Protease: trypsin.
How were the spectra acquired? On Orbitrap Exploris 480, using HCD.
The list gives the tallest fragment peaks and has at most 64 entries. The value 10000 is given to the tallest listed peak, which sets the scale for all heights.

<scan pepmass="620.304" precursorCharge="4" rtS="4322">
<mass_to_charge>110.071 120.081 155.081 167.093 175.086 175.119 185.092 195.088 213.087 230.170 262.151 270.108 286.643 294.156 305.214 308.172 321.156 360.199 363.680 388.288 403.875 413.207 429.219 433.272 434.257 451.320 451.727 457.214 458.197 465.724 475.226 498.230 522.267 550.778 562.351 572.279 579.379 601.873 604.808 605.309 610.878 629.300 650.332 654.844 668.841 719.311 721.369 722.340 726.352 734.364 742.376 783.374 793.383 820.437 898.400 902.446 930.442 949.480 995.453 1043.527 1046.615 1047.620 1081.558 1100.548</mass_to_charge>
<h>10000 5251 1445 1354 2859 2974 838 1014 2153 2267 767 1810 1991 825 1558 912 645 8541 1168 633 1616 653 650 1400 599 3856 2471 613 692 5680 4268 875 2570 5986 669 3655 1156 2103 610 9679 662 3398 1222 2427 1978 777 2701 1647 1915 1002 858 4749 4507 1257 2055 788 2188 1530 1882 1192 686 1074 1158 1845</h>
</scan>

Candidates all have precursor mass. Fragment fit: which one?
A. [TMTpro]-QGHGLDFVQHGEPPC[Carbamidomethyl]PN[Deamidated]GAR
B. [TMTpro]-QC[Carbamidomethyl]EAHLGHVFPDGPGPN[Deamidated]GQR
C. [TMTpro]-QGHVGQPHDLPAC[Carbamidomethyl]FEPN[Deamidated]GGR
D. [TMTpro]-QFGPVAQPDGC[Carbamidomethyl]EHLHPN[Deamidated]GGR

Answer: B, [TMTpro]-QC[Carbamidomethyl]EAHLGHVFPDGPGPN[Deamidated]GQR. The counts of b and y ions that match are 3 for A, 24 for B, 2 for C and 2 for D.

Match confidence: 0.99
Ion assignments: immonium H (110.071), immonium F (120.081), internal-GP (155.081), internal-GH-CO (167.093), y_1 (175.119), internal-PD-CO (185.092), internal-GH (195.088), internal-PD (213.087), internal-PDG (270.108), y_5(2+) (286.643), internal-GHV (294.156), whole tag (305.214), internal-HLG (308.172), y_3 (360.199), y_7(2+) (363.680), b_8(3+) (413.207), b_1 (433.272), b_5-NH3(2+) (457.214), y_4-NH3 (458.197), b_5(2+) (465.724), y_4 (475.226), y_10(2+) (498.230), b_6(2+) (522.267), b_7(2+) (550.778), y_5 (572.279), y_6 (629.300), b_9(2+) (668.841), b_3 (722.340), y_7 (726.352), b_10(2+) (742.376), y_8 (783.374), b_4 (793.383), y_9 (898.400), a_5 (902.446), b_5 (930.442), y_10 (995.453), b_6 (1043.527), b_7 (1100.548)